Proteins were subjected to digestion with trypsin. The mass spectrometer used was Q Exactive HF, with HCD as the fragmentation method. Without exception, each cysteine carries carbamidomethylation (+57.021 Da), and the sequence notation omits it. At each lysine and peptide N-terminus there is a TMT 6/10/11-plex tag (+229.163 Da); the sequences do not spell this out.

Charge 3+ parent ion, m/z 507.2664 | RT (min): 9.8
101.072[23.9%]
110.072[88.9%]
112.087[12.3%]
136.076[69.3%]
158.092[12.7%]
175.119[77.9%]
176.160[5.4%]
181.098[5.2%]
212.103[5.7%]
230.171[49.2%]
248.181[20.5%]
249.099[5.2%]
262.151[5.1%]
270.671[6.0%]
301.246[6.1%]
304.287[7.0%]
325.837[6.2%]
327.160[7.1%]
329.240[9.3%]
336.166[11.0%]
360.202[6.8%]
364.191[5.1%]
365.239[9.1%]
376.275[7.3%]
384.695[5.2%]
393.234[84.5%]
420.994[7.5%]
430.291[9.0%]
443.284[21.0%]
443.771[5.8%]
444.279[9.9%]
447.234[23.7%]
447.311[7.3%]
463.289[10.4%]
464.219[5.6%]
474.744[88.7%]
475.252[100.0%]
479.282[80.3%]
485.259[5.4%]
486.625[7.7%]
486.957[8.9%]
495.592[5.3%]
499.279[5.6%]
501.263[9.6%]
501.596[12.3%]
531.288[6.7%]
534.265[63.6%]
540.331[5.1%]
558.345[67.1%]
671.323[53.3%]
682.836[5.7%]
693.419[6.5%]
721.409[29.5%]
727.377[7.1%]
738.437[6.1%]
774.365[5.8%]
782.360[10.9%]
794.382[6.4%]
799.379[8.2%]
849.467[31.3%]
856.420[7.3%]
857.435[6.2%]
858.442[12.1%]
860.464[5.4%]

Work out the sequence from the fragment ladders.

Neutral mass 1518.777 Da (precursor m/z 507.2664, 3+).

From the C-terminus, the y series, with water plus one proton (19.018) as its origin:
y1 175.119: +156.101 = R
y3 360.202: +185.083 = possibly A + N, or G + Q (order not shown)
y4 447.234: +87.032 = S
y5 534.265: +87.031 = S
y6 671.323: +137.058 = H
y7 799.379: +128.056 = Q
What is left from the last y ion to MH+: 720.41 = residues left unassigned

The b series goes from the N-terminus, and its starting value is a proton (1.007):
b1 329.240: +328.233 = V with the terminal +229.16
b2 430.291: +101.051 = T
b3 558.345: +128.054 = Q
b4 721.409: +163.064 = Y
b5 849.467: +128.058 = Q

Partial sequence: VTQYQHSS[185.083 Da]R.

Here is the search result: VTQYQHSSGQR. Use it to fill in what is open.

185.083 Da is GQ, whose residues add up to 185.080.
The whole peptide comes to 1518.774 Da, against 1518.777 measured.

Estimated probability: 0.99
Ion assignments:
imm(H): 110.072
y1: 175.119
imm(Y): 136.076
b3: 558.345
y5: 534.265
y6: 671.323
tag ion: 230.171
b5: 849.467
b4: 721.409
imm(Q): 101.072
y4: 447.234
y1-NH3: 158.092
imm(R-NH3): 112.087
prec-NH3+++: 501.596
y6++: 336.166
y7-NH3: 782.360
prec-H2O+++: 501.263
b1: 329.240
b2: 430.291
y7: 799.379
y6-H2O++: 327.160
y3: 360.202
a4: 693.419
a1: 301.246
b6-NH3++: 485.259
b3-H2O: 540.331